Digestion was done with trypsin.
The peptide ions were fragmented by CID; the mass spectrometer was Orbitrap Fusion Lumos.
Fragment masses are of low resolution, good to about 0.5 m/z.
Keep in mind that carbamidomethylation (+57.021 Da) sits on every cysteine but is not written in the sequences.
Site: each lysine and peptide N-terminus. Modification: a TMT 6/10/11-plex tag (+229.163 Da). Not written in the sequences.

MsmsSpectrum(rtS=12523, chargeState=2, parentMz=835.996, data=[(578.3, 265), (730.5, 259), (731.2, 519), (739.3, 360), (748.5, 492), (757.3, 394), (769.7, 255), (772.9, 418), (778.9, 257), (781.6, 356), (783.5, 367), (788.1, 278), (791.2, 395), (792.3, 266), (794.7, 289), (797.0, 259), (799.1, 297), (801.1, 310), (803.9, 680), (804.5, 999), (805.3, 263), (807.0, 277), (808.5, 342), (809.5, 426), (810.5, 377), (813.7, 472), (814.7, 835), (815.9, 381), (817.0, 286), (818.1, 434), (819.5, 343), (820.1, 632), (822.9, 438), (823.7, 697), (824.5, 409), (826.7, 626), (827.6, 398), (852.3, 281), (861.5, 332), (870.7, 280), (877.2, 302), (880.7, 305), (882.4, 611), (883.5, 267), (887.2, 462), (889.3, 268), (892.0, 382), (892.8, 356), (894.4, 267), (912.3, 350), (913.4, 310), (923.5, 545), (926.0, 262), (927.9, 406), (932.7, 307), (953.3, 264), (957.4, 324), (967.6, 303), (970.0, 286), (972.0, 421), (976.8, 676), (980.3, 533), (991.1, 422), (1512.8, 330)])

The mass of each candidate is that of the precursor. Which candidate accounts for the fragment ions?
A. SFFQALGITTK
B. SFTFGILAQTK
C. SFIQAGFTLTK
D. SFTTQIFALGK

A

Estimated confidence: 98%
Peak labels: y(3) 578.3 | y(5) 748.5 | y(6) 861.5 | y(7) 932.7 | b(4) 739.3 | b(6) 923.5 | b(7) 980.3 | y(5)-H2O 730.5 | prec-H2O++ 826.7